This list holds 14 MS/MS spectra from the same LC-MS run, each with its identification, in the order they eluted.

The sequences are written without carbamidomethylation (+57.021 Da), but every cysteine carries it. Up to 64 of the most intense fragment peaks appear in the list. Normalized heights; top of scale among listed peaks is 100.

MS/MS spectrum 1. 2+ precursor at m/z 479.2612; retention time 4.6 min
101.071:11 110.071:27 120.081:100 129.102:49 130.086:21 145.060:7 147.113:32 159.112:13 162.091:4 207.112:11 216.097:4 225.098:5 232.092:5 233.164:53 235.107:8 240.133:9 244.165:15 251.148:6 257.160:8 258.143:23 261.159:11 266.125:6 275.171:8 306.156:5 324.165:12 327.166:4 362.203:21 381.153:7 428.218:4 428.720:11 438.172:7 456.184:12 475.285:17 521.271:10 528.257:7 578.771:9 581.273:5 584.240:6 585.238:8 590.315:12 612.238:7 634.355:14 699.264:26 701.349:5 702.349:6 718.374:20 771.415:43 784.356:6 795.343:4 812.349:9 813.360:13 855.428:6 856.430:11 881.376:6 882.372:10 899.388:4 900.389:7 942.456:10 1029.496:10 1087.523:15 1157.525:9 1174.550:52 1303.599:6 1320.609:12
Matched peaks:
147.11 y1
244.17 y2
521.27 y4
634.36 y5
771.42 y6
324.17 b3
129.10 y1-H2O
130.09 y1-NH3
306.16 b3-H2O
159.11 a2
528.26 int. HLYN
110.07 imm H
Rank 1: SVHLYNPK, confident, 99%
Formula: C44H68N12O12 | Bond coverage: 5 of 7

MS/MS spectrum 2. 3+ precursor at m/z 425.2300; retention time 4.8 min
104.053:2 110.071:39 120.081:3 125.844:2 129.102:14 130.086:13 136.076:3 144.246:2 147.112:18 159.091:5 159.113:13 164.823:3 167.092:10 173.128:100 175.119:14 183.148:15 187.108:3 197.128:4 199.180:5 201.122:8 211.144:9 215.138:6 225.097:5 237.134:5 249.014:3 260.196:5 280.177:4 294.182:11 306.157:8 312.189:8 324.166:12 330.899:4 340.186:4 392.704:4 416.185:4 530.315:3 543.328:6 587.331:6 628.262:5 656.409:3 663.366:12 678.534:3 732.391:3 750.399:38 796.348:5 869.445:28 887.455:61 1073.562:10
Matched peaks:
147.11 y1
260.20 y2
663.37 y7
750.40 y8
887.46 y9
1073.56 y11
201.12 b2
306.16 b6^2+
129.10 y1-H2O
130.09 y1-NH3
732.39 y8-H2O
869.45 y9-H2O
173.13 a2
159.11 int. SV-CO
187.11 int. SV
225.10 int. HS
237.13 int. VH
324.17 int. SVH
110.07 imm H
Rank 1: SLSVHSGTTGSLK, confident, 99%
Formula: C53H92N16O20 | Bond coverage: 6 of 12

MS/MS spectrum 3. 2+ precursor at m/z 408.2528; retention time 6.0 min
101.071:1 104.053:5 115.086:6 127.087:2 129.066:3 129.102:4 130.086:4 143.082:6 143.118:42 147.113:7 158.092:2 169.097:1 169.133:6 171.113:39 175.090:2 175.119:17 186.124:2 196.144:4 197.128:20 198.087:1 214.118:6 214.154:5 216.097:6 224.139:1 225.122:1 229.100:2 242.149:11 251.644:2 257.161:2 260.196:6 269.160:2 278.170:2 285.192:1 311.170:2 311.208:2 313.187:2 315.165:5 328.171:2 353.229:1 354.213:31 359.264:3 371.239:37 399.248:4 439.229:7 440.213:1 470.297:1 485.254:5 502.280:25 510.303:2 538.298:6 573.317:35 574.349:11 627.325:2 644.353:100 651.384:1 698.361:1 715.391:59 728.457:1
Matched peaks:
147.11 y1
260.20 y2
359.26 y3
574.35 y5
242.15 b2
129.10 y1-H2O
130.09 y1-NH3
470.30 y4-NH3
224.14 b2-H2O
225.12 b2-NH3
311.17 b3-H2O
439.23 b4-H2O
440.21 b4-NH3
538.30 b5-H2O
651.38 b6-H2O
101.07 a1
214.15 a2
399.25 parent-H2O^2+
Rank 1: QISQVLK, probable, 90%
Formula: C36H66N10O11 | Bond coverage: 4 of 6

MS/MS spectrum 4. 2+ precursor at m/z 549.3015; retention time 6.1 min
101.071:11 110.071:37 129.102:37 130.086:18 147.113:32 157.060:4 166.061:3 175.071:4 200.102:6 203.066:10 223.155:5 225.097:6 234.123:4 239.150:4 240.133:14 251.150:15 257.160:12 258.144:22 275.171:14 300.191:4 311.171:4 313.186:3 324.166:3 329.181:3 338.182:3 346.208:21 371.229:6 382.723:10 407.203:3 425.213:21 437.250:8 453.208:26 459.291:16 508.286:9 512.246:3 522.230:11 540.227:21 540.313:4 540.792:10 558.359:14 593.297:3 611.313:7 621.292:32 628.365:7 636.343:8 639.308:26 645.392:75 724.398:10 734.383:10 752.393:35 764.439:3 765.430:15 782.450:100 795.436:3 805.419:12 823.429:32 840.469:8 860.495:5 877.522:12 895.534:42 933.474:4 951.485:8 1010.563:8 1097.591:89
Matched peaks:
147.11 y1
275.17 y2
346.21 y3
459.29 y4
558.36 y5
645.39 y6
782.45 y7
895.53 y8
1010.56 y9
203.07 b2
453.21 b4
639.31 b6
752.39 b7
823.43 b8
951.49 b9
129.10 y1-H2O
130.09 y1-NH3
257.16 y2-H2O
258.14 y2-NH3
329.18 y3-NH3
628.37 y6-NH3
764.44 y7-H2O
765.43 y7-NH3
382.72 y7-H2O^2+
877.52 y8-H2O
522.23 b5-H2O
621.29 b6-H2O
734.38 b7-H2O
805.42 b8-H2O
933.47 b9-H2O
175.07 a2
425.21 a4
611.31 a6
724.40 a7
795.44 a8
540.79 parent-NH3^2+
1097.59 parent
200.10 int. AQ
223.16 int. LH-CO
225.10 int. HS
251.15 int. LH
300.19 int. SVL
313.19 int. LAQ
324.17 int. HSV
338.18 int. LHS
371.23 int. SVLA
437.25 int. LHSV
101.07 imm Q
110.07 imm H
Rank 1: SDLHSVLAQK, confident, 99%
Formula: C47H80N14O16 | Bond coverage: 9 of 9

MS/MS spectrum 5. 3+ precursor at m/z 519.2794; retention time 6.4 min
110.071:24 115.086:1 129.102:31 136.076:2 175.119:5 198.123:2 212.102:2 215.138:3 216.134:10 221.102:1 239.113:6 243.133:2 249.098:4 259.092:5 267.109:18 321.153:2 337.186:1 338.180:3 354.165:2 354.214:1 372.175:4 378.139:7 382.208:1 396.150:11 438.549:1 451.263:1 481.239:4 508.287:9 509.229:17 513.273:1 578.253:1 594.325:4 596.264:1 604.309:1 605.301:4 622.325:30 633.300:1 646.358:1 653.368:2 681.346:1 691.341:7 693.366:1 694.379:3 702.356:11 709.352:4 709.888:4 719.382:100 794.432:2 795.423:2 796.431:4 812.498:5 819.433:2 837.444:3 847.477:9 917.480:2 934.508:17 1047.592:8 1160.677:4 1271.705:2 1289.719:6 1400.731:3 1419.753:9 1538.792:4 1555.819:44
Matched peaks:
175.12 y1
338.18 y2
451.26 y3
508.29 y4
719.38 y6
847.48 y7
1047.59 y9
1160.68 y10
1289.72 y11
709.89 y12^2+
267.11 b2
396.15 b3
509.23 b4
622.33 b5
709.35 b6
837.44 b7
934.51 b8
321.15 y2-NH3
605.30 y5-NH3
702.36 y6-NH3
1271.71 y11-H2O
249.10 b2-H2O
378.14 b3-H2O
604.31 b5-H2O
691.34 b6-H2O
819.43 b7-H2O
917.48 b8-NH3
239.11 a2
481.24 a4
594.33 a5
513.27 parent-H2O^3+
1555.82 parent
198.12 int. SK-H2O
212.10 int. PN
215.14 int. EL-CO
216.13 int. SK
243.13 int. EL
259.09 int. EE
354.17 int. EEL-H2O
372.18 int. EEL
382.21 int. PNGI
110.07 imm H
136.08 imm Y
Rank 1: HEELLSKPNGIYR, confident, 99%
Formula: C69H110N20O21 | Bond coverage: 12 of 12

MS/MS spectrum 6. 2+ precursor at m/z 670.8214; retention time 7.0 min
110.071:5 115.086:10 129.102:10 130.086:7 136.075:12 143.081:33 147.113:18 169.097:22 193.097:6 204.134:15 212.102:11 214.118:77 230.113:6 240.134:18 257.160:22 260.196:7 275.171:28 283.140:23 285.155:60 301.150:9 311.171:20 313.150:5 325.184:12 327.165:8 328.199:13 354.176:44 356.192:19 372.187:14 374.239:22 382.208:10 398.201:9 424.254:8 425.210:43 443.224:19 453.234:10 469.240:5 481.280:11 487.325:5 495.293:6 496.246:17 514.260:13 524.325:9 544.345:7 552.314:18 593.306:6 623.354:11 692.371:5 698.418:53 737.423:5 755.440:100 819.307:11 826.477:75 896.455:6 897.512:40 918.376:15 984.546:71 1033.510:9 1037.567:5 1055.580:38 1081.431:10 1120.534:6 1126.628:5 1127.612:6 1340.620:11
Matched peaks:
147.11 y1
260.20 y2
896.46 y7
1033.51 y8
1120.53 y9
819.31 b7
918.38 b8
1081.43 b9
129.10 y1-H2O
130.09 y1-NH3
193.10 a2
1340.62 parent
110.07 imm H
136.08 imm Y
Rank 1: GYSHCVDVYIK, probable, 90%
Formula: C60H89N15O18S | Bond coverage: 7 of 10

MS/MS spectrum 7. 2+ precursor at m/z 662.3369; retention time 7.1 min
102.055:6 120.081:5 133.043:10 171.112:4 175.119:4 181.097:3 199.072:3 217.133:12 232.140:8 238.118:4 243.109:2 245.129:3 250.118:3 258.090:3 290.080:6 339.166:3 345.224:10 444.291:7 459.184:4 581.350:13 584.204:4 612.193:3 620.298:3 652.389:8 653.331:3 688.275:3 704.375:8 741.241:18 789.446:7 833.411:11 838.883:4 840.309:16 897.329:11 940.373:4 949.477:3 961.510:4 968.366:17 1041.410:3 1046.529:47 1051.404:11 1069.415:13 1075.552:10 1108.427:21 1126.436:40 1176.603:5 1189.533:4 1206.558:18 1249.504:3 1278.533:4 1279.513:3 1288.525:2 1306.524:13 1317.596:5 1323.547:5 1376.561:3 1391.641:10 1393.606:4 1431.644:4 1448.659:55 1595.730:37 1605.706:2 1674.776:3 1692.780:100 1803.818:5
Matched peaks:
175.12 y1
704.38 y5
833.41 y6
961.51 y7
1075.55 y8
1176.60 y9
620.30 b5
653.33 parent-H2O^2+
102.06 imm E
120.08 imm F
Rank 1: FTNKEWETIR, probable, 90%
Formula: C60H90N16O18 | Bond coverage: 6 of 9

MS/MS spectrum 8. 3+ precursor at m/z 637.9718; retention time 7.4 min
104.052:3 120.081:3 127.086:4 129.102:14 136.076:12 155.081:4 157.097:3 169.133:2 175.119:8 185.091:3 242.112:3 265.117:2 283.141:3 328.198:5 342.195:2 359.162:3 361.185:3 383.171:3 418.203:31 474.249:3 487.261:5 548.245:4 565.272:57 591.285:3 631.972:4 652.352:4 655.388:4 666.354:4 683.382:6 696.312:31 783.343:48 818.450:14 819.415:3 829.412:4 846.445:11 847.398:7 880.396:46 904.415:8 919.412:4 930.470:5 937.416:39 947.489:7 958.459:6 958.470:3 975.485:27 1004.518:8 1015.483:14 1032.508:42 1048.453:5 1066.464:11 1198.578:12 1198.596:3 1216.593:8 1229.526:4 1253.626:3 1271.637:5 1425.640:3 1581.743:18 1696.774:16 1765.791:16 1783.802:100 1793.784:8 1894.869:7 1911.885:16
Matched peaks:
175.12 y1
361.19 y3
418.20 y4
565.27 y5
283.14 y5^2+
696.31 y6
783.34 y7
880.40 y8
937.42 y9
1066.46 y10
1229.53 y11
1425.64 y13
1581.74 y14
1696.77 y15
1783.80 y16
487.26 b4
683.38 b6
342.20 b6^2+
846.45 b7
975.49 b8
1032.51 b9
1216.59 b11
548.25 y5-NH3
383.17 y7-H2O^2+
919.41 y9-H2O
1048.45 y10-H2O
1765.79 y16-H2O
666.35 b6-NH3
829.41 b7-NH3
958.46 b8-NH3
1015.48 b9-NH3
1198.58 b11-H2O
655.39 a6
818.45 a7
947.49 a8
1004.52 a9
631.97 parent-H2O^3+
1911.89 parent
127.09 int. GP-CO
155.08 int. GP
157.10 int. PS-CO
185.09 int. PS
242.11 int. GPS
104.05 imm M
120.08 imm F
136.08 imm Y
Rank 1: KSDRPVYEGPSMFGGER, confident, 99%
Formula: C82H126N24O27S | Bond coverage: 14 of 16

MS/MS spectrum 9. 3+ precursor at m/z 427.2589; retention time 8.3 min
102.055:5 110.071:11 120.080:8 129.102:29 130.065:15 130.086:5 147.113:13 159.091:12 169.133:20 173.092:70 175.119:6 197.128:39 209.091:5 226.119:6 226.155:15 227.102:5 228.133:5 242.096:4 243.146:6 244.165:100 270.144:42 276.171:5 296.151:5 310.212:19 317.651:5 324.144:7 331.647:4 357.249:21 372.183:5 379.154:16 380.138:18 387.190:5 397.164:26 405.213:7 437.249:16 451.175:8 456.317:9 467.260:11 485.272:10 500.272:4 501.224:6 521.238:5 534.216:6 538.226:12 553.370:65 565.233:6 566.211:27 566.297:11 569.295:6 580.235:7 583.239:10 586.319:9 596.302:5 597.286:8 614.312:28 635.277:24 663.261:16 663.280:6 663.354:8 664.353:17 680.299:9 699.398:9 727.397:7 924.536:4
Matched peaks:
147.11 y1
244.17 y2
357.25 y3
456.32 y4
553.37 y5
924.54 y8
228.13 b2
485.27 b4
614.31 b5
727.40 b6
129.10 y1-H2O
130.09 y1-NH3
226.16 y2-H2O
467.26 b4-H2O
596.30 b5-H2O
597.29 b5-NH3
586.32 a5
699.40 a6
310.21 int. LPV
500.27 int. KEEL
102.06 imm E
Rank 1: LNKEELPVIPK, confident, 99%
Formula: C59H102N14O17 | Bond coverage: 9 of 10

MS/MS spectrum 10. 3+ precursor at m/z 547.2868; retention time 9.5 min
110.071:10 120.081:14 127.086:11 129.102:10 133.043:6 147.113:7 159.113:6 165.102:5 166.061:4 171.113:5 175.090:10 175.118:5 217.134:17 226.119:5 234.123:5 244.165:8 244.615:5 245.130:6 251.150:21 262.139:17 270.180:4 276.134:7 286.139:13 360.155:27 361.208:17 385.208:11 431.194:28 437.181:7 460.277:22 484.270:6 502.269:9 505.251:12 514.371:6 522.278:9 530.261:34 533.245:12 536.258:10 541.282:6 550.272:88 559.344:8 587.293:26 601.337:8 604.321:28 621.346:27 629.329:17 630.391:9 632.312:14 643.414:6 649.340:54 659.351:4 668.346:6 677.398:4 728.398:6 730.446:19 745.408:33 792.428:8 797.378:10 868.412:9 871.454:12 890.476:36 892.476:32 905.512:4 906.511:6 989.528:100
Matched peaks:
147.11 y1
244.17 y2
797.38 y7
868.41 y8
276.13 b2
659.35 b6
129.10 y1-H2O
541.28 parent-H2O^3+
110.07 imm H
120.08 imm F
Rank 1: FQVAVNLAEDTAHPK, probable, 90%
Formula: C73H114N20O23 | Bond coverage: 6 of 14

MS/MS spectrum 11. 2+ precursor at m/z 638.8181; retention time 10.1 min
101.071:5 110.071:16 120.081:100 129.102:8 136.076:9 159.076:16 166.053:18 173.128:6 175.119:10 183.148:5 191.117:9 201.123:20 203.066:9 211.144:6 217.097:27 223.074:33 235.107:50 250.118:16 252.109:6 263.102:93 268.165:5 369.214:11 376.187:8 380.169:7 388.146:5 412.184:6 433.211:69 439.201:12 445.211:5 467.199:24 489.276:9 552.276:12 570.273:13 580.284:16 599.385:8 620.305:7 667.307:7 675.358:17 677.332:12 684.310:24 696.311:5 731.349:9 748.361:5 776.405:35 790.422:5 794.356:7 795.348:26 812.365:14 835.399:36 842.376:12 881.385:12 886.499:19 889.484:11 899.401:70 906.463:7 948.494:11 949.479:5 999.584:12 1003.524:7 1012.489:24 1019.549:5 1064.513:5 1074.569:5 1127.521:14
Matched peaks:
175.12 y1
489.28 y4
675.36 y5
776.41 y6
889.48 y7
1003.52 y8
1074.57 y9
203.07 b2
388.15 b4
Rank 1: SDANLTWNSLR, probable, 90%
Formula: C54H85N17O19 | Bond coverage: 7 of 10

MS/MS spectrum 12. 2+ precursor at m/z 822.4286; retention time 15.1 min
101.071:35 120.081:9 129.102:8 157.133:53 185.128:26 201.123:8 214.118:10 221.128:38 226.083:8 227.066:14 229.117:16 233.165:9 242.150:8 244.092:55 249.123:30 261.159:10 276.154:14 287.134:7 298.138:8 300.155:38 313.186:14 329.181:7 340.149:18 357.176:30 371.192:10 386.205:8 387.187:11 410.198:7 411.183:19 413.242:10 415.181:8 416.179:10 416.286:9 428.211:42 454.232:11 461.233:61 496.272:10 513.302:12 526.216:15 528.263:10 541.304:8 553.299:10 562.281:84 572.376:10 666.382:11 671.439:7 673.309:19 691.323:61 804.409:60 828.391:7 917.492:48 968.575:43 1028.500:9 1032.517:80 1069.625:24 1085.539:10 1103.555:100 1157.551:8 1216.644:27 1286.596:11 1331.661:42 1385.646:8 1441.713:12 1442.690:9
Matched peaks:
276.15 y2
461.23 y4
562.28 y5
691.32 y6
804.41 y7
917.49 y8
1032.52 y9
1103.56 y10
1216.64 y11
1331.66 y12
185.13 b2
313.19 b3
428.21 b4
129.10 y1-H2O
386.21 y3-H2O
387.19 y3-NH3
673.31 y6-H2O
1085.54 y10-H2O
1441.71 y13-H2O
1442.69 y13-NH3
410.20 b4-H2O
411.18 b4-NH3
157.13 a2
201.12 int. DL-CO
229.12 int. DL
242.15 int. LQ
244.09 int. QD
287.13 int. TGQ
300.16 int. DLA
357.18 int. LQD
413.24 int. LADL
415.18 int. DLAD
416.18 int. ETGQ
101.07 imm Q
Rank 1: ALQDLADLLETGQEK, confident, 99%
Formula: C70H118N18O27 | Bond coverage: 11 of 14

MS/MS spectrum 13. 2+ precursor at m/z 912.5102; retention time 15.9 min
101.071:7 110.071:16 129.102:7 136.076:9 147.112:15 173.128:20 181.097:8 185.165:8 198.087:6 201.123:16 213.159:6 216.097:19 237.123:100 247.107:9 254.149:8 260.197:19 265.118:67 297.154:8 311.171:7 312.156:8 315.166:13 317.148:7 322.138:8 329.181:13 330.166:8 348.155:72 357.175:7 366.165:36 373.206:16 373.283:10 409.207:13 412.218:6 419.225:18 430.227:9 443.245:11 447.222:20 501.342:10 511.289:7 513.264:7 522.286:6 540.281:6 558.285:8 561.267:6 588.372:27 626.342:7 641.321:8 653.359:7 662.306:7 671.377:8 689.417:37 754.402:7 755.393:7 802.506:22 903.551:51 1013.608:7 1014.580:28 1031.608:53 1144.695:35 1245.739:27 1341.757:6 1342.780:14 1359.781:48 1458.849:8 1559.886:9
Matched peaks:
147.11 y1
260.20 y2
373.28 y3
501.34 y4
588.37 y5
689.42 y6
802.51 y7
903.55 y8
1031.61 y9
1144.70 y10
1245.74 y11
1359.78 y12
1458.85 y13
1559.89 y14
265.12 b2
366.17 b3
129.10 y1-H2O
1014.58 y9-NH3
247.11 b2-H2O
348.16 b3-H2O
447.22 b4-H2O
561.27 b5-H2O
237.12 a2
173.13 int. TV-CO
198.09 int. NT-H2O
201.12 int. TV
216.10 int. NT
297.15 int. TVN-H2O
311.17 int. NTL-H2O
315.17 int. TVN
317.15 int. TSQ
329.18 int. NTL
430.23 int. LTSQ
101.07 imm Q
136.08 imm Y
Rank 1: TYTVNTLQTLTSQLLK, confident, 99%
Formula: C81H138N20O27 | Bond coverage: 14 of 15

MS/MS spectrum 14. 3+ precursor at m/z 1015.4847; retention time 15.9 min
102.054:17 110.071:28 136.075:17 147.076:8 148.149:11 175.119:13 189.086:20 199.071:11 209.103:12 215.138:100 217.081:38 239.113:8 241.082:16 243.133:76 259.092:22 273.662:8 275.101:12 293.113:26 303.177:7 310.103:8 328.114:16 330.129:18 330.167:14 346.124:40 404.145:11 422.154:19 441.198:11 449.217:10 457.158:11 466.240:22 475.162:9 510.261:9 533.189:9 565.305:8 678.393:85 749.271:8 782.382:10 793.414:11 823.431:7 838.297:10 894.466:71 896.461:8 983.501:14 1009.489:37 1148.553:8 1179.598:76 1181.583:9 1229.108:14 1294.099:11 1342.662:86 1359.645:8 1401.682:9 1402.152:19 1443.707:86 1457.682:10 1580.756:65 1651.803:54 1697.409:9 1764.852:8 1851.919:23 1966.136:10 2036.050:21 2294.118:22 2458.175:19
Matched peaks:
175.12 y1
303.18 y2
466.24 y3
565.31 y4
678.39 y5
793.41 y6
894.47 y7
1009.49 y8
1179.60 y10
1342.66 y11
1443.71 y12
1580.76 y13
1651.80 y14
1851.92 y16
2036.05 y18
2294.12 y20
1229.11 y21^2+
1401.68 y24^2+
243.13 b2
330.17 b3
449.22 y3-NH3
782.38 y13-NH3^2+
1457.68 y25-NH3^2+
441.20 b4-H2O
215.14 a2
189.09 int. ES-CO
199.07 int. ES-H2O
209.10 int. AH
217.08 int. ES
239.11 int. HT
241.08 int. EE-H2O
259.09 int. EE
275.10 int. EY-H2O
293.11 int. EY
328.11 int. ESE-H2O
330.13 int. EEA
346.12 int. ESE
404.15 int. EEY-H2O
422.15 int. EEY
102.05 imm E
110.07 imm H
136.08 imm Y
Rank 1: IESEEYEEALSLAHTYGLDTDLVYQR, confident, 99%
Formula: C134H202N32O49 | Bond coverage: 19 of 25

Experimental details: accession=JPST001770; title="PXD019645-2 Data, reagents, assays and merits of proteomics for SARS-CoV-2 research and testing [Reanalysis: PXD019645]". The protein sample was treated with trypsin for digestion. Spectra from Orbitrap Fusion Lumos.